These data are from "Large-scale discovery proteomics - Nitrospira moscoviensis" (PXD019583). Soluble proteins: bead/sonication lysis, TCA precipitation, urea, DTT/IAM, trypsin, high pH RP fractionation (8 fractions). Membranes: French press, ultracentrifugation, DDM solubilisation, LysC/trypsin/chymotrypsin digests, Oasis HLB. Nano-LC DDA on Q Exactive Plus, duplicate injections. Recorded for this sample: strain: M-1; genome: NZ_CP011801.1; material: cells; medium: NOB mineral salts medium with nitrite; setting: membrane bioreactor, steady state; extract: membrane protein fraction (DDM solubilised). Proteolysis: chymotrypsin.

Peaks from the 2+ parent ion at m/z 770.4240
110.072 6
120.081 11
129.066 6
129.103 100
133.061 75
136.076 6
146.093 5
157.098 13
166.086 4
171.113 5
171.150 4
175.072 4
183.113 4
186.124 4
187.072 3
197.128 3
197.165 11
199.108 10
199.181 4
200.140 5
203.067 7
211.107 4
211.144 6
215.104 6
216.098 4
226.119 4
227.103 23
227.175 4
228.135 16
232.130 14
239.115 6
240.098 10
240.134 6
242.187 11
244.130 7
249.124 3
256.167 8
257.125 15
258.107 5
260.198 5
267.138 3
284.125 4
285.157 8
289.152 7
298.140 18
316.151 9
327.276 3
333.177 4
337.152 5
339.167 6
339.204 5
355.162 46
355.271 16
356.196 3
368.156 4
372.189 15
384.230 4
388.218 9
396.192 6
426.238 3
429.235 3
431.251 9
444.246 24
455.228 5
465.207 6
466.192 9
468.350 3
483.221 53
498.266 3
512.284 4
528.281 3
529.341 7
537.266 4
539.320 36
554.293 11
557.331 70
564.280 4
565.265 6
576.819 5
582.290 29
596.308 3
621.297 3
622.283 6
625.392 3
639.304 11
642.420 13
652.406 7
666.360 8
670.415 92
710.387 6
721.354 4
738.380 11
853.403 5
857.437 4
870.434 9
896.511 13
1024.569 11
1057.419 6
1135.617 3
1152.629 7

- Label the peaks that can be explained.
  b6+ at 670.415, y1+ at 133.061, b5+ at 557.331, internal PEQQ at 483.221, internal PEQ at 355.162, b5-H2O+ at 539.320, internal PEQQV at 582.290, b4+ at 444.246, b3-H2O+ at 298.140, internal LKL at 355.271, y2+ at 232.130, b8+ at 896.511, a6+ at 642.420, b9+ at 1024.569, y8+ at 870.434, y4+ at 388.218, b3+ at 316.151, internal VGV at 256.167, internal QVG at 285.157, b6-H2O+ at 652.406, b2+ at 203.067, b10+ at 1152.629, y3+ at 289.152, y2-NH3+ at 215.104, internal PEQ-H2O at 337.152, b10++ at 576.819, y8-NH3+ at 853.403, a2+ at 175.072, b4-H2O+ at 426.238, internal QQV at 356.196

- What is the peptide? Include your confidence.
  {"DSLKLIPEQQVGVN": "99%"}